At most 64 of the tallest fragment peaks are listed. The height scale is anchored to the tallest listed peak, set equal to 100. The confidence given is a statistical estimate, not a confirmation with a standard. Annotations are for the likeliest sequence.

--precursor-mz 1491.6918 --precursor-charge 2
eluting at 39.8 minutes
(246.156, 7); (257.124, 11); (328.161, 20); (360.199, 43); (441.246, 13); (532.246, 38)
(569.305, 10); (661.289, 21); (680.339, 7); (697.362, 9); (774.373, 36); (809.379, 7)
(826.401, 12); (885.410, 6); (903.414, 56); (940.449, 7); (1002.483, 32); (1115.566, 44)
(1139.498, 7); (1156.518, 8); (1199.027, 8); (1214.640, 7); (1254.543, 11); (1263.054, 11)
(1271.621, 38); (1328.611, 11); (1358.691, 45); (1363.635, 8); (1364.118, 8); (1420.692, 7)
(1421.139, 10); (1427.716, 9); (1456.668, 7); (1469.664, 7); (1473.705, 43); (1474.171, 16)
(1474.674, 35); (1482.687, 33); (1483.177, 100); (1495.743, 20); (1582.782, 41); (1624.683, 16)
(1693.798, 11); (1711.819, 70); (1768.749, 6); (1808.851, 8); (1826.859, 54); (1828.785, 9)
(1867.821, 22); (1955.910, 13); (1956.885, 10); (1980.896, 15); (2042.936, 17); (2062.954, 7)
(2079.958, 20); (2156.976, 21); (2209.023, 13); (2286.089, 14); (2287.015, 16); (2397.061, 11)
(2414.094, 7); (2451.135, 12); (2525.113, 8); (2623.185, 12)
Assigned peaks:
246.156  y2+
257.124  b3+
328.161  b4+
360.199  y3+
441.246  b5+
532.246  y5+
569.305  b6+
661.289  y6+
680.339  b7-NH3+
697.362  b7+
774.373  y7+
809.379  b8-NH3+
826.401  b8+
885.410  y8-H2O+
903.414  y8+
940.449  b9+
1002.483  y9+
1115.566  y10+
1139.498  b11-NH3+
1156.518  b11+
1199.027  y22-NH3++
1214.640  y11+
1263.054  y23-NH3++
1358.691  y13+
1363.635  y25++
1482.687  precursor-H2O++
1483.177  precursor-NH3++
1495.743  y14+
1582.782  y15+
1624.683  b15+
1693.798  y16-H2O+
1711.819  y16+
1768.749  b17+
1808.851  y17-H2O+
1826.859  y17+
1867.821  b18+
1955.910  y18+
1980.896  b19+
2042.936  y19+
2062.954  b20-NH3+
2079.958  b20+
2156.976  y20+
2209.023  b21+
2397.061  y22-NH3+
2414.094  y22+
2451.135  b23+
2525.113  y23-NH3+
2623.185  b25+
Match: AANALQQENSEN[Deamidated]ESHSGVLVELEGDNAR
ID confidence: confident
Calculated monoisotopic mass: 2981.3599 Da | Bonds covered: 22 of 27 | Measured neutral mass: 2981.369 Da | Order taken from the database: A1-N3, S16-G17, G24-D25, A27-R28

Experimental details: Proteins were digested with trypsin. The peptide ions were fragmented by HCD; the mass spectrometer was Orbitrap Fusion.